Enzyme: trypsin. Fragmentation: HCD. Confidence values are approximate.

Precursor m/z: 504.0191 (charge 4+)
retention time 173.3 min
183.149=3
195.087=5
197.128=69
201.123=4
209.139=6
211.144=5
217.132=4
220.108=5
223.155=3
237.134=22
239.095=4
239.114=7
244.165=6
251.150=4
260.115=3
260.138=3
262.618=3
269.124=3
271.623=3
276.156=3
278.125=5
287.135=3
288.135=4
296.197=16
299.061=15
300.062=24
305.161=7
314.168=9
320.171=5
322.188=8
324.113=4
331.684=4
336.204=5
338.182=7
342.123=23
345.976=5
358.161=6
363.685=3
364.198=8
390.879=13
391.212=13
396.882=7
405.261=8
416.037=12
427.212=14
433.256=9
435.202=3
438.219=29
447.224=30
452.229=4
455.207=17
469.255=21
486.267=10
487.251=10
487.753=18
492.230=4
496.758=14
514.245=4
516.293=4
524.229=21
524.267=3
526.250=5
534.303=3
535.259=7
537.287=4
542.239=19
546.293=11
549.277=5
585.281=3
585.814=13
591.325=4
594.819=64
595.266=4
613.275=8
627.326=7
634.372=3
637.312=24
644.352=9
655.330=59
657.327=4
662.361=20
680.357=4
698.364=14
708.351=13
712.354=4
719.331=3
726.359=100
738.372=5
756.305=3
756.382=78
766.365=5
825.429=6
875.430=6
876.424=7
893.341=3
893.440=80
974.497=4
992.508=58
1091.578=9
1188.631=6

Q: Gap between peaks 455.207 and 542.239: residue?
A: Here the gap is 87.032, a match for serine (S) with its residue mass of 87.032.

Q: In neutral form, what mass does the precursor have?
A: Using (m/z − 1.00728) × 4, the mass is 2012.047 Da.

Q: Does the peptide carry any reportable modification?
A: Yes. Modification entry: oxidation on M1.

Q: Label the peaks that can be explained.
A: 195.087 GH internal | 197.128 VP internal | 201.123 IS internal | 209.139 VH-CO internal | 223.155 HI-CO internal | 237.134 VH internal | 239.114 HT internal | 251.150 HI internal | 260.138 TW-CO internal | 262.618 b5-H2O(2+) | 271.623 b5(2+) | 278.125 b3-CH4SO | 288.135 TW internal | 296.197 VPV internal | 305.161 y2-NH3 | 320.171 HIS-H2O internal | 322.188 y2 | 324.113 b3-H2O | 336.204 VVH internal | 338.182 HIS internal | 342.123 b3 | 363.685 b7(2+) | 391.212 b4-CH4SO | 396.882 y9(3+) | 427.212 a4 | 433.256 PVVH internal | 435.202 TWF internal | 438.219 y6-H2O(2+) | 447.224 y6(2+) | 452.229 y3-NH3 | 455.207 b4 | 469.255 y3 | 487.753 y7-H2O(2+) | 496.758 y7(2+) | 514.245 a5 | 524.229 b5-H2O | 534.303 PVVHT internal | 537.287 y8-H2O(2+) | 542.239 b5 | 546.293 y8(2+) | 585.814 y9-H2O(2+) | 591.325 b6-CH4SO | 594.819 y9(2+) | 627.326 a6 | 637.312 b6-H2O | 644.352 y10(2+) | 655.330 b6 | 662.361 b7-CH4SO | 698.364 a7 | 708.351 b7-H2O | 726.359 b7 | 738.372 y5-H2O | 756.382 y5 | 825.429 b8 | 875.430 y6-H2O | 893.440 y6 | 974.497 y7-H2O | 992.508 y7 | 1091.578 y8 | 1188.631 y9

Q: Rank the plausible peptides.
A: M(ox)GHISLAVPVVHTWFFR, almost certain, 99%